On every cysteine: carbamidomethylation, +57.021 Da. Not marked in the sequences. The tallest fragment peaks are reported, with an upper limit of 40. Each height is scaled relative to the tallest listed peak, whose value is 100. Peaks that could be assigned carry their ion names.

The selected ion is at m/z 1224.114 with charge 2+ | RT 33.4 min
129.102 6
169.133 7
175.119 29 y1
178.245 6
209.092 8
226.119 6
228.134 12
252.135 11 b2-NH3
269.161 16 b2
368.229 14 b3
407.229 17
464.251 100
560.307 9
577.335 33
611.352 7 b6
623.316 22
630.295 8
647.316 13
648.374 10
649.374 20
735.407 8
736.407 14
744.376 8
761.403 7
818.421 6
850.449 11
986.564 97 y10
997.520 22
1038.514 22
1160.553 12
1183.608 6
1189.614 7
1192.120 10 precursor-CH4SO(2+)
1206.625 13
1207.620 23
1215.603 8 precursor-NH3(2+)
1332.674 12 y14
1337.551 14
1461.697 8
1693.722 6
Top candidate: (+26)-NKVSGVQM(ox)TQSSGDPGSSSGILIR
Assignment confidence: very low
Precursor neutral mass: 2446.213 Da

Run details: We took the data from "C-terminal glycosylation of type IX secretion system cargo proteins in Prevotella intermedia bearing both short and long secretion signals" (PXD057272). The biological material was derived from Prevotella intermedia ATCC 25611 = DSM 20706. Protease for the digest: trypsin. Mass spectrometer: Orbitrap Fusion Lumos.